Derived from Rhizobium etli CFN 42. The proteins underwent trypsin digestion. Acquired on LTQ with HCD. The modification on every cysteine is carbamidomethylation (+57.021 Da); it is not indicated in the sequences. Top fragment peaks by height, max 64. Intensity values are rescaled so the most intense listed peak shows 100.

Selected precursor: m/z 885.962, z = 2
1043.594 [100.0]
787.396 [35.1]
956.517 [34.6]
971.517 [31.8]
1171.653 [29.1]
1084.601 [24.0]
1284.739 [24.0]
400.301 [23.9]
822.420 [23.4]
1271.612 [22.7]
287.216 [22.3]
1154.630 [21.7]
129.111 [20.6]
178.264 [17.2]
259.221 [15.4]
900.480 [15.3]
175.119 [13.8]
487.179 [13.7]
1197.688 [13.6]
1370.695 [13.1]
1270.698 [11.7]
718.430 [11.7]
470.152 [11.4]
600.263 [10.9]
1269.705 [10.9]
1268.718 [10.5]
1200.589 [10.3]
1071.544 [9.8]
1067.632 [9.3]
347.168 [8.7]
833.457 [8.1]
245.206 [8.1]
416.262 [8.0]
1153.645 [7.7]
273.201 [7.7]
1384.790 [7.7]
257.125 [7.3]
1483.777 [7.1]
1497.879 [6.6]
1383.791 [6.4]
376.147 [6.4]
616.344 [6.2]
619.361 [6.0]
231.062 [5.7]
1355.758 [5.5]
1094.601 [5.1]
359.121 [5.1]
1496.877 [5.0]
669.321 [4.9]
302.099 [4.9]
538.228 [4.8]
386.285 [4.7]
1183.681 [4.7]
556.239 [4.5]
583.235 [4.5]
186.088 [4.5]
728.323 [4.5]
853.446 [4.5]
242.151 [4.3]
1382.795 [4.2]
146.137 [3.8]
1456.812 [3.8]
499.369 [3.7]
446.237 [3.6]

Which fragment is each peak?
175.119: y1
787.396: y7
900.480: y8
971.517: y9
1084.601: y10
1197.688: y11
1268.718: y12
1355.758: y13
1456.812: y14
556.239: b6-H2O
669.321: b7-H2O
853.446: b9-H2O

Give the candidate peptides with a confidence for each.
EGQTSALIAIPESVAER
Probability correct: 0.99

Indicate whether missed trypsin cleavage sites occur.
None were missed.

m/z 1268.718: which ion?
Peak m/z 1268.718 -> y12: the last 12 residues (ALIAIPESVAER), charge 1+.